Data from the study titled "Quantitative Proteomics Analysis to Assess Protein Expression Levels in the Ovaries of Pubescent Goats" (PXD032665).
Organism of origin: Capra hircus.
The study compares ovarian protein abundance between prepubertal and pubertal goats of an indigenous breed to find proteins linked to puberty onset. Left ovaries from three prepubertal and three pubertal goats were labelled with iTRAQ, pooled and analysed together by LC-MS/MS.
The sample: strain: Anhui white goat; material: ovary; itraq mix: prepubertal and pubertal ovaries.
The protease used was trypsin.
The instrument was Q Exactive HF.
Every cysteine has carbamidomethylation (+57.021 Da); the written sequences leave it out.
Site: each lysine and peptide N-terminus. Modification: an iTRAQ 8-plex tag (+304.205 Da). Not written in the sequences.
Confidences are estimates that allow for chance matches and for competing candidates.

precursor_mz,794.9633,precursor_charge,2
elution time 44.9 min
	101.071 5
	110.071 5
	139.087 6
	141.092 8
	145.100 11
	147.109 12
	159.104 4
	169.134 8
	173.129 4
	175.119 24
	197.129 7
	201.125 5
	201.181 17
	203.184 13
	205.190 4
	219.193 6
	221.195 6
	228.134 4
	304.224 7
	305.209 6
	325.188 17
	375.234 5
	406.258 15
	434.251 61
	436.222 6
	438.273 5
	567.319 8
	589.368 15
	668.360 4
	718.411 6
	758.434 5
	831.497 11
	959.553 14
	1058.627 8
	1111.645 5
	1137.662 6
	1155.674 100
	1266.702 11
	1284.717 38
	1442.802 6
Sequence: EPVQLETLSIR - 99%
Elemental formula: C63[13C]7H121N18[15N]O22
Calculated monoisotopic mass: 1587.9139 Da
Mass error: -1.2 ppm
Intensity explained: 65%
Backbone bonds with an ion: 8 of 10
Source protein: Small nuclear ribonucleoprotein Sm D1 (SNRPD1, A0A452DRM6)
Position in protein: 51-61
Taxon: Capra hircus
Measured neutral mass: 1587.912 Da
Annotation: 101.071 [immonium Q]; 169.134 [int(PV-CO)]; 173.129 [int(LS-CO)]; 175.119 [y1]; 197.129 [int(PV)]; 201.125 [int(LS)]; 228.134 [int(VQ)]; 325.188 [int(PVQ)]; 375.234 [y3]; 406.258 [a1]; 434.251 [b1]; 438.273 [int(PVQL)]; 589.368 [y5]; 668.360 [int(PVQLET)]; 718.411 [y6]; 758.434 [b4]; 831.497 [y7]; 959.553 [y8]; 1058.627 [y9]; 1137.662 [y10-H2O]; 1155.674 [y10]